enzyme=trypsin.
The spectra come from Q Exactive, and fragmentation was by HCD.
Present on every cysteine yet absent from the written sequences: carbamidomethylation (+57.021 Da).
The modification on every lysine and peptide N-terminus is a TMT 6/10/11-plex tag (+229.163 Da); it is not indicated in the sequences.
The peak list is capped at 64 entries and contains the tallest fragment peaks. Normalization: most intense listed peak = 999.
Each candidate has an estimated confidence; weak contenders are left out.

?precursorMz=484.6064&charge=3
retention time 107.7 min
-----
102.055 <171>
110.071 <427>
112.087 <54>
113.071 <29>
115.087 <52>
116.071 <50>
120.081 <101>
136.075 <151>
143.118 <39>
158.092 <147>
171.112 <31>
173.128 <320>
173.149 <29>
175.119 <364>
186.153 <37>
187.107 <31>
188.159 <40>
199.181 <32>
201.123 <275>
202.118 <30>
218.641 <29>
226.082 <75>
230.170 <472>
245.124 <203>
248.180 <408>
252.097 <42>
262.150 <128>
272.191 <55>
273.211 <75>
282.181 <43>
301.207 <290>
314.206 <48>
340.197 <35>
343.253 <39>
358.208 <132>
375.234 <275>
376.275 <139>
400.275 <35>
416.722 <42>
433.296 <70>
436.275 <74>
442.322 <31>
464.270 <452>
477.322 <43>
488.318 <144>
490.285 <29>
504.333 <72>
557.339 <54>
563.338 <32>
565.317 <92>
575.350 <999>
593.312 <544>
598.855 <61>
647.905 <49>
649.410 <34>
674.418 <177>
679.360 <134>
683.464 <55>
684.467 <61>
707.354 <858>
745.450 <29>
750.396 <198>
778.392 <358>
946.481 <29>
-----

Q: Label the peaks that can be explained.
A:
- E immonium, 102.055
- R-NH3 immonium, 112.087
- Y immonium, 136.075
- int(AV-CO), 143.118
- y1-NH3, 158.092
- int(AV), 171.112
- int(SI-CO), 173.128
- y1, 175.119
- int(VS), 187.107
- int(SI), 201.123
- tag ion, 230.170
- y2-NH3, 245.124
- y2, 262.150
- a1, 273.211
- b1, 301.207
- int(SIL), 314.206
- y3-NH3, 358.208
- y3, 375.234
- a2, 436.275
- b2, 464.270
- y4, 488.318
- y5-H2O, 557.339
- a3, 565.317
- y5, 575.350
- b3, 593.312
- y6, 674.418
- a4, 679.360
- b4, 707.354
- y7, 745.450
- a5, 750.396
- b5, 778.392
- b7-H2O, 946.481

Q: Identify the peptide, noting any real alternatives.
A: AYENAVSILSR (confident, 99%)

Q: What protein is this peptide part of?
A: Golgin subfamily A member 3 (Golga3, P55937), residues 994 to 1004.

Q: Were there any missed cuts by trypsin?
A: None present.

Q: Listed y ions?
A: y1, y2, y3, y4, y5, y6 and y7.